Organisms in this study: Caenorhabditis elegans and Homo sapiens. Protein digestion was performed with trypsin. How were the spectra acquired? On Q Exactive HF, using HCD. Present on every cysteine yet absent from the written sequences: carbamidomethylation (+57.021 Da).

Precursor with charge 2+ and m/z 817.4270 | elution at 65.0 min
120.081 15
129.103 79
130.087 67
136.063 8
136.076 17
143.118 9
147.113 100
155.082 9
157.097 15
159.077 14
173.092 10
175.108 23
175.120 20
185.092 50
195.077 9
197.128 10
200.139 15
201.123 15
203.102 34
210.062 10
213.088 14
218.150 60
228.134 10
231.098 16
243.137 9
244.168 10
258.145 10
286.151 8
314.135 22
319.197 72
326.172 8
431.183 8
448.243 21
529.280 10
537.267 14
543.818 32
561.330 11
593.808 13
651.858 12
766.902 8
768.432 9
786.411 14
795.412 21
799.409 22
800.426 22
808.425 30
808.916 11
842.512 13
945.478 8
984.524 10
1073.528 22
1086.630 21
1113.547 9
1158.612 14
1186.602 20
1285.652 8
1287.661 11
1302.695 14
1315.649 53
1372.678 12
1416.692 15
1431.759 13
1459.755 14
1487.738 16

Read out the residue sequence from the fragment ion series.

Precursor: m/z 817.4270; charge: 2+; neutral mass: 1632.839 Da.

y ions in order from the C-terminus, measured from water plus a proton (19.018):
y1 147.113: +128.095 = K
y2 218.150: +71.037 = A
y3 319.197: +101.047 = T
y4 448.243: +129.046 = E
y5 561.330: +113.087 = L/I
y ion 1086.630: +525.300 = a gap that this step does not resolve
y ion 1302.695: +216.065 = a gap that may be D + T, or E + S (this step gives no order)
The whole peptide (MH+) lies 331.15 above the last y ion, matching a gap that this step does not resolve

b fragments, read from the N-terminus, starting with one proton (1.007):
b2 203.102: +202.095 = a gap that may be A + M, or T + T (this step gives no order)
b ion 945.478: +742.376 = a gap that this step does not resolve
b ion 1073.528: +128.050 = Q
b ion 1186.602: +113.074 = L/I
b ion 1315.649: +129.047 = E
b ion 1416.692: +101.043 = T
b ion 1487.738: +71.046 = A
Delta (MH+ - H2O - last b): 128.10 = K

Across the two ladders, b 203.102 to the complement of y 1302.695: 129.06 = E
Across the two ladders, b 945.478 to the complement of y 1086.630: 397.25 = a gap that this step does not resolve

Putting the steps together: [202.095 Da]E[216.065 Da][397.25 Da]QLETAK. This is not a full sequence. Leu and Ile weigh the same, so both are written L.

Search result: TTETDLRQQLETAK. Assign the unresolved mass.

TT accounts for the 202.095 gap (calc. 202.095).
TD accounts for the 216.065 gap (calc. 216.075).
LRQ accounts for the 397.25 gap (calc. 397.244).
Its calculated mass is 1632.832 Da, and the precursor gives 1632.839.

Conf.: confident
Fragment ions: 147.113 -> y1; 218.150 -> y2; 319.197 -> y3; 448.243 -> y4; 561.330 -> y5; 1086.630 -> y9; 543.818 -> y9 2+; 1302.695 -> y11; 651.858 -> y11 2+; 1431.759 -> y12; 766.902 -> y13 2+; 203.102 -> b2; 945.478 -> b8; 1073.528 -> b9; 537.267 -> b9 2+; 1186.602 -> b10; 593.808 -> b10 2+; 1315.649 -> b11; 1416.692 -> b12; 1487.738 -> b13; 129.103 -> y1-H2O; 130.087 -> y1-NH3; 200.139 -> y2-H2O; 201.123 -> y2-NH3; 800.426 -> y7-NH3; 185.092 -> b2-H2O; 314.135 -> b3-H2O; 799.409 -> b7-H2O; 175.108 -> a2; 1158.612 -> a10; 1287.661 -> a11; 808.425 -> parent-H2O 2+; 808.916 -> parent-NH3 2+; 155.082 -> int TA-H2O; 173.092 -> int TA; 213.088 -> int TE-H2O; 231.098 -> int TE; 243.137 -> int LE